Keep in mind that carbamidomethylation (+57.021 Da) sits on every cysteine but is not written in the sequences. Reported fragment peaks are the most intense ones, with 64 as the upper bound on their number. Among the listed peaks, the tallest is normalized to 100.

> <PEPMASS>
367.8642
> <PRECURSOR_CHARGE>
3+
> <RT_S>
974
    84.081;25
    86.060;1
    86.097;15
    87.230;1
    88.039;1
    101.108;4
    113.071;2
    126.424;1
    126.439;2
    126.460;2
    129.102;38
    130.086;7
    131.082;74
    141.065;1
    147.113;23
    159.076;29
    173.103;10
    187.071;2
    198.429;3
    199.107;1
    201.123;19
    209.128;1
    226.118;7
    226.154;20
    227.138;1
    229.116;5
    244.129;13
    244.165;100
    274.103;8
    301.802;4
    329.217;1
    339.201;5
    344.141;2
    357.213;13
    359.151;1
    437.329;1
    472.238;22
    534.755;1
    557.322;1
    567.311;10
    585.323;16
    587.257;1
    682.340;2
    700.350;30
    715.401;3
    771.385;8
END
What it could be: {"SADIDKLDPK": "99%"}
Modifications: none; Elemental formula: C47H80N12O18; Error: -0.5 ppm; Explained intensity: 78%; Cleavages seen: 5 of 9; Protein match: FAD dependent oxidoreductase domain-containing protein (SMACR_06593, A0A8S8ZTL9); Taxon: Sordaria macrospora; Neutral mass: 1100.571 Da
Annotation:
84.081  imm. K-NH3
86.097  imm. L/I
88.039  imm. D
101.108  imm. K
129.102  y_1-H2O
130.086  y_1-NH3
131.082  a_2
141.065  b_2-H2O
147.113  y_1
159.076  b_2
187.071  int. AD
201.123  int. DI-CO
226.154  y_2-H2O
227.138  y_2-NH3
229.116  int. DI
244.129  int. DK
244.165  y_2
274.103  b_3
357.213  int. IDK
472.238  int. DIDK
715.401  y_6

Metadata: Species sampled: Sordaria macrospora. Recorded for this sample: strain: R19027 (wild type); genotype: wild type; genome: PRJNA391581; material: mycelium; time: 7 days; medium: BMM liquid medium; method: trypsin digestion, pH 8. Protein cleavage by trypsin.